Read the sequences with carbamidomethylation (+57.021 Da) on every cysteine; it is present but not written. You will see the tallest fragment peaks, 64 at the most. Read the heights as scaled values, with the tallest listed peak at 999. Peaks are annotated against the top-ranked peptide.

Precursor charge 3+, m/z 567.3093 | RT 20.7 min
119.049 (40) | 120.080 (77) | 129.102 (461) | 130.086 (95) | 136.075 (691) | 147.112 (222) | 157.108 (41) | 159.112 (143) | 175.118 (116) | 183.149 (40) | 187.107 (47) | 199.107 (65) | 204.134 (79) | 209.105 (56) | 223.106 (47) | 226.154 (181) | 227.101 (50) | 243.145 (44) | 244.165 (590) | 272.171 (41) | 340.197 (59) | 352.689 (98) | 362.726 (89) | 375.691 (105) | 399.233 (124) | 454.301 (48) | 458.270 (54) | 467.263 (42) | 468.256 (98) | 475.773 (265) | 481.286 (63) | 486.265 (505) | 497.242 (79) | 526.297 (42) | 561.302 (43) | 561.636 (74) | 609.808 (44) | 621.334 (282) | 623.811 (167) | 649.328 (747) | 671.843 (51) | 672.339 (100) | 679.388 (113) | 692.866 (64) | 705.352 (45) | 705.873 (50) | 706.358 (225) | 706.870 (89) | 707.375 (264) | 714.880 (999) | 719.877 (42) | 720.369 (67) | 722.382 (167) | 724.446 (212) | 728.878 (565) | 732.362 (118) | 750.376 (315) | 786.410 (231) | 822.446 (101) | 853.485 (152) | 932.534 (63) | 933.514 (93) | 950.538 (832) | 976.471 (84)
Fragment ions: 147.112 y1; 244.165 y2; 454.301 y4; 724.446 y6; 362.726 y6^2+; 853.485 y7; 950.538 y8; 475.773 y8^2+; 526.297 y9^2+; 399.233 b3; 486.265 b4; 649.328 b5; 750.376 b6; 375.691 b6^2+; 976.471 b8; 623.811 b10^2+; 672.339 b11^2+; 728.878 b12^2+; 129.102 y1-H2O; 130.086 y1-NH3; 226.154 y2-H2O; 932.534 y8-H2O; 933.514 y8-NH3; 467.263 y8-NH3^2+; 468.256 b4-H2O; 732.362 b6-H2O; 719.877 b12-H2O^2+; 720.369 b12-NH3^2+; 458.270 a4; 621.334 a5; 722.382 a6; 561.302 parent-H2O^3+; 561.636 parent-NH3^3+; 199.107 int. TP; 227.101 int. PE; 481.286 int. NRPL; 497.242 int. PENR; 136.075 imm. Y
Best candidate: RLESYTPENRPLPK - firm, 99%
Modified residues: none
Formula: C75H122N22O23
Calculated monoisotopic mass: 1698.9053 Da
Precursor error: +0.4 ppm
Observed mass: 1698.906 Da
Order taken from the database: R1-E3, N9-R10

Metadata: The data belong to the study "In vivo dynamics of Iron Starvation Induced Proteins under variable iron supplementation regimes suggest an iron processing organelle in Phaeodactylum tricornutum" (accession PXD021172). Taxon: Phaeodactylum tricornutum. Sample conditions: material: cells. Digest: trypsin. MS/MS acquired on Q Exactive Plus.